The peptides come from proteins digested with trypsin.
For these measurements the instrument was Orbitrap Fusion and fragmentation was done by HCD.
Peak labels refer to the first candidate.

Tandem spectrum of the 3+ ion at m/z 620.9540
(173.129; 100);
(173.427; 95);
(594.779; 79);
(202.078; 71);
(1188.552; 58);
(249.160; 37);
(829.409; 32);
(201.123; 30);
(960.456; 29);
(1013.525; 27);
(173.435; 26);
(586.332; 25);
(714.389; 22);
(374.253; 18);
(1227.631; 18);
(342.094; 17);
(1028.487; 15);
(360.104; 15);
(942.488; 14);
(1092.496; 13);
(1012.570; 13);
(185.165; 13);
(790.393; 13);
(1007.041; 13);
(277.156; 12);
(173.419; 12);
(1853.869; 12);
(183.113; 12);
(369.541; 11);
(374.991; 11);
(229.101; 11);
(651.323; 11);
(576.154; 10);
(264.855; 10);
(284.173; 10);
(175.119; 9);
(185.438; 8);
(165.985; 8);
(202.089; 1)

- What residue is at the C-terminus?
  R (arginine).

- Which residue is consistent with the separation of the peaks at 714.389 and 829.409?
  Between the peaks lies a gap of 115.020, matching aspartate (D), for which the residue mass is 115.027.

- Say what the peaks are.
  175.119: y1 | 374.253: y3 | 586.332: y5 | 714.389: y6 | 829.409: y7 | 960.456: y8 | 1188.552: y10 | 594.779: y10^2 | 651.323: y11^2 | 201.123: b2 | 183.113: b2-H2O | 173.129: a2 | 229.101: int(PM) | 342.094: int(EDD-H2O) | 360.104: int(EDD)

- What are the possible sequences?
  SLEDDLPMMDQPDKAR
Chance of being right: 99%

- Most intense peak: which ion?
  You are looking at a2 at m/z 173.129, which corresponds to the first 2 residues (SL), charge 1+, minus CO.